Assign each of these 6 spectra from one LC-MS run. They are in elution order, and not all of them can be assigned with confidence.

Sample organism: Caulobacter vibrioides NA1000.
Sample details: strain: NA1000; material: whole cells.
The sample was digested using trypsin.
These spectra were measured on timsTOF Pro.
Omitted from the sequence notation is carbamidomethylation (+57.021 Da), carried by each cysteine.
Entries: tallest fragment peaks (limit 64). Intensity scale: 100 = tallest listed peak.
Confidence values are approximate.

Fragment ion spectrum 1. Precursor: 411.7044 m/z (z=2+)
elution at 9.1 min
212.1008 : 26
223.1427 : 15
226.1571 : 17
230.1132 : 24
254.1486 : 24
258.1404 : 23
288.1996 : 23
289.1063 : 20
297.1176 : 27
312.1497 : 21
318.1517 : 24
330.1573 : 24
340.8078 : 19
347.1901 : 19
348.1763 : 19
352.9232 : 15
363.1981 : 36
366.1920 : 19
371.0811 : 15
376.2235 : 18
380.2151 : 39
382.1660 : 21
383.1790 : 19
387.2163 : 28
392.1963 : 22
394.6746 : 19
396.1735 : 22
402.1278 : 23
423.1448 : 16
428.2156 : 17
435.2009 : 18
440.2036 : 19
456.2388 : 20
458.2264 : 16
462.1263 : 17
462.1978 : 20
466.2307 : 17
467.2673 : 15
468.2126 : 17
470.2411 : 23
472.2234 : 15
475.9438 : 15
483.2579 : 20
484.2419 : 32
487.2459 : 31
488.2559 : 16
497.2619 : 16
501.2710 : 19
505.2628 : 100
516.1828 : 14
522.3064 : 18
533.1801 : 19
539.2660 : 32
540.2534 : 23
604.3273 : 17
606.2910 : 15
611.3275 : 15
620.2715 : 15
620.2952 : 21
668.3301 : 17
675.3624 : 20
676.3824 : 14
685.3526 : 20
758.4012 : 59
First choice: M(+15.99)AVETQK [99%]
Modifications: oxidation on M1
Elemental formula: C33H59N9O13S
Calculated monoisotopic mass: 821.3953 Da
Backbone bonds with an ion: 4 of 6
Source protein: Aspartate-semialdehyde dehydrogenase (asd, A0A0H3C356)
Measured neutral mass: 821.394 Da
Peak annotations:
254.1486,b(3)-CH4SO
258.1404,y(2)-NH3
318.1517,b(3)
376.2235,y(3)
484.2419,b(5)-CH4SO
487.2459,y(4)-H2O
505.2628,y(4)
604.3273,y(5)
675.3624,y(6)

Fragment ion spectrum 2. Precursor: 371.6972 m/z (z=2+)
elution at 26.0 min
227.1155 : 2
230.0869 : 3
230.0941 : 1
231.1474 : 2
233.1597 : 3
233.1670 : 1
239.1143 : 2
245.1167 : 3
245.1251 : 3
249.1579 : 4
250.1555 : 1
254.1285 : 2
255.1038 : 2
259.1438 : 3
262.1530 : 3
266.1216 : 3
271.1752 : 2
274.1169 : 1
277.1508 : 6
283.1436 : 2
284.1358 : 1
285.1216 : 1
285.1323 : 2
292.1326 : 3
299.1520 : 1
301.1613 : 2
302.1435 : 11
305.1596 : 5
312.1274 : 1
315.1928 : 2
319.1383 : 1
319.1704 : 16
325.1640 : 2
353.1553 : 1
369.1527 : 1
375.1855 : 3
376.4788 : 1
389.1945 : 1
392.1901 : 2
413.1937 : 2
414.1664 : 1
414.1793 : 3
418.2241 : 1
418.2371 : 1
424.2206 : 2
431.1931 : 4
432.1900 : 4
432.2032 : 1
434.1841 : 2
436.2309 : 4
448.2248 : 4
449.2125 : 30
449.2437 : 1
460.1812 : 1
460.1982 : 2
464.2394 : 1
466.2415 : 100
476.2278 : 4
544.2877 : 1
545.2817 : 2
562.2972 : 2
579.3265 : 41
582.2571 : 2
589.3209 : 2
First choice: (-17.03)-QLAQSGR [55%]
Measured neutral mass: 741.380 Da
Peak annotations:
301.1613,y(3)-H2O
302.1435,y(3)-NH3
319.1704,y(3)
424.2206,b(4)

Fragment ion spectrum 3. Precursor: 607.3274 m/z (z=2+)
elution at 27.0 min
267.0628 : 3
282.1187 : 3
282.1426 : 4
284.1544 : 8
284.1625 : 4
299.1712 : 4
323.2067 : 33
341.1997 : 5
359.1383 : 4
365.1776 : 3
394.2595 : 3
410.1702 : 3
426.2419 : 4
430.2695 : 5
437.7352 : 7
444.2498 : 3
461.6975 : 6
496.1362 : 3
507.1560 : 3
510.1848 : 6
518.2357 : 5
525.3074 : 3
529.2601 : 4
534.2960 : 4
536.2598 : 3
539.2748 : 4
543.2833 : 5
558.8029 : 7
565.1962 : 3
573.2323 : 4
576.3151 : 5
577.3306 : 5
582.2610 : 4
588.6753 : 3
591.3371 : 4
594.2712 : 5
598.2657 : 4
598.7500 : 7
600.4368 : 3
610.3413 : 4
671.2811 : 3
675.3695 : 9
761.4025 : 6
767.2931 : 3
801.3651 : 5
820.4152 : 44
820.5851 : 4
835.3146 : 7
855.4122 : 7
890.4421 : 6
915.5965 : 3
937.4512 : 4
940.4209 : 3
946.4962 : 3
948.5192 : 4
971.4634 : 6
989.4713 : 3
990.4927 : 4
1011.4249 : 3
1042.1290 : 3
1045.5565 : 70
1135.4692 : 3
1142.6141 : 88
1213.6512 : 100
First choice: APPKPSFWQR [90%]
Modifications: none
Elemental formula: C58H84N16O13
Calculated monoisotopic mass: 1212.6404 Da
Backbone bonds with an ion: 4 of 9
Source protein: Aldo-keto reductase family protein (CCNA_02590, A0A0H3C9H2)
Measured neutral mass: 1212.640 Da
Peak annotations:
323.2067,int PPK
820.4152,y(6)
948.5192,y(7)
1045.5565,y(8)
1142.6141,y(9)
1213.6512,p

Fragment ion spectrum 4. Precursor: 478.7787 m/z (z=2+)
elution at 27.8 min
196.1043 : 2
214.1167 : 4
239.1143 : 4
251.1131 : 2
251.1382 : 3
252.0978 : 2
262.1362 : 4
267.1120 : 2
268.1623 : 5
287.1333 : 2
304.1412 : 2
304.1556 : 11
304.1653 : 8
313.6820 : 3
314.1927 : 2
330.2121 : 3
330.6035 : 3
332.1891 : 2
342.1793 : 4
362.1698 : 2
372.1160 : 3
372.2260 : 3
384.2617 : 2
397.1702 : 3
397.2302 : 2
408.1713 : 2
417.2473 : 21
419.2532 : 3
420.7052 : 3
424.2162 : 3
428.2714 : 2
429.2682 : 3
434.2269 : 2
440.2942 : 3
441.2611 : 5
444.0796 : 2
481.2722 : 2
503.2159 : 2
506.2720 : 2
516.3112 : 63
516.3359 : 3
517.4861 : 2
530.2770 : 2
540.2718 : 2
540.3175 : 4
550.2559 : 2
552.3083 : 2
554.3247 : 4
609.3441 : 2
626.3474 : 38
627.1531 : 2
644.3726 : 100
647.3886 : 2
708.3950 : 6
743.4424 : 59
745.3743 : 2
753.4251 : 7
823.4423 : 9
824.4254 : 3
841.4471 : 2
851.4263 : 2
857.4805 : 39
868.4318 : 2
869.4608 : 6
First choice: VNVQVLER [99%]
Modifications: none
Elemental formula: C41H73N13O13
Calculated monoisotopic mass: 955.5451 Da
Backbone bonds with an ion: 6 of 7
Source protein: YicC-family protein (CCNA_01752, A0A0H3C858)
Measured neutral mass: 955.543 Da
Peak annotations:
196.1043,b(2)-H2O
214.1167,b(2)
287.1333,y(2)-NH3
304.1653,y(2)
313.6820,y(5)-H2O 2+
342.1793,int NVQ
372.2260,y(6) 2+
417.2473,y(3)
424.2162,b(4)-NH3
516.3112,y(4)
540.3175,b(5)
644.3726,y(5)
743.4424,y(6)
857.4805,y(7)

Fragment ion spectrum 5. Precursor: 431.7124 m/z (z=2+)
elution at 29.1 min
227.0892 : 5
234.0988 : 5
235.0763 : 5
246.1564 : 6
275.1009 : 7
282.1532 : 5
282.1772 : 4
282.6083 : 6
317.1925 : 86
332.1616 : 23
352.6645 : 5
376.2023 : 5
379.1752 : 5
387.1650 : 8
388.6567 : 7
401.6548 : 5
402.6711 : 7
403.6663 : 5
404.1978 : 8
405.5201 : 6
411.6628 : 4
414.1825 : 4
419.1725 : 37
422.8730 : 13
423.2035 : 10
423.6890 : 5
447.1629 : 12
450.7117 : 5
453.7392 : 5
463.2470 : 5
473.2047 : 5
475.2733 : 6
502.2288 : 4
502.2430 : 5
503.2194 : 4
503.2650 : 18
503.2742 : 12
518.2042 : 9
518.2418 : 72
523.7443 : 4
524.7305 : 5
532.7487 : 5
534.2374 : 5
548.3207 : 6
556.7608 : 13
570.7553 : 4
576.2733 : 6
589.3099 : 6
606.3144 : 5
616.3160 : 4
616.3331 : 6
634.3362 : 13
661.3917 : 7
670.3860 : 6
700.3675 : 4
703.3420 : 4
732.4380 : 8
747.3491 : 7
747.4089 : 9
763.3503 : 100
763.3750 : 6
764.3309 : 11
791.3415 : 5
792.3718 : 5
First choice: (+42.01)-MTAAEAAR [65%]
Measured neutral mass: 861.410 Da
Peak annotations:
246.1564,y(2)
275.1009,b(2)
317.1925,y(3)

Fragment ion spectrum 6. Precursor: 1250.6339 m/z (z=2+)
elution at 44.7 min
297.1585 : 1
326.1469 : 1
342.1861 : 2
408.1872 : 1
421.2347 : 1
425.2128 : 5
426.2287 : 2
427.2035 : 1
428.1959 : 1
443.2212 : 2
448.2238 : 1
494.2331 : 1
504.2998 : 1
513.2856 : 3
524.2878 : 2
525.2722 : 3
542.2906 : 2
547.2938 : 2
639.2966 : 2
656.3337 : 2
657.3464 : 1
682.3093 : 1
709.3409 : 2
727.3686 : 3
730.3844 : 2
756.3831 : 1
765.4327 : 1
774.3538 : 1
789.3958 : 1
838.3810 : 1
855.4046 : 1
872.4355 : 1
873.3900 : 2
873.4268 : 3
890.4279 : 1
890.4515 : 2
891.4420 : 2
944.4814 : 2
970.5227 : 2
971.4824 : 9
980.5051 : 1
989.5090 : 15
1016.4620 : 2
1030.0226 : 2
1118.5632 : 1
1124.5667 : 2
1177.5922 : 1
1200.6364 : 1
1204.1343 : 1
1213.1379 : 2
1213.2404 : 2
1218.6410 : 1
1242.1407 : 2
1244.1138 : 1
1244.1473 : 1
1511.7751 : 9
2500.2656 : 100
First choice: GNATVVNAYVPLANM(+15.99)FGYVNTLR [90%]
Modifications: oxidation on M15
Elemental formula: C112H174N30O33S
Calculated monoisotopic mass: 2499.2580 Da
Backbone bonds with an ion: 7 of 22
Source protein: Elongation factor G (fusA, B8H414)
Measured neutral mass: 2499.253 Da
Peak annotations:
326.1469,b(4)-H2O
425.2128,b(5)-H2O
443.2212,b(5)
524.2878,b(6)-H2O
525.2722,b(6)-NH3
542.2906,b(6)
656.3337,b(7)
727.3686,b(8)
756.3831,y(13) 2+
765.4327,y(6)
872.4355,b(9)-H2O
890.4279,b(9)
971.4824,b(10)-H2O
989.5090,b(10)
1213.1379,y(22)-H2O 2+
1242.1407,p-NH3 2+
1511.7751,y(13)
2500.2656,p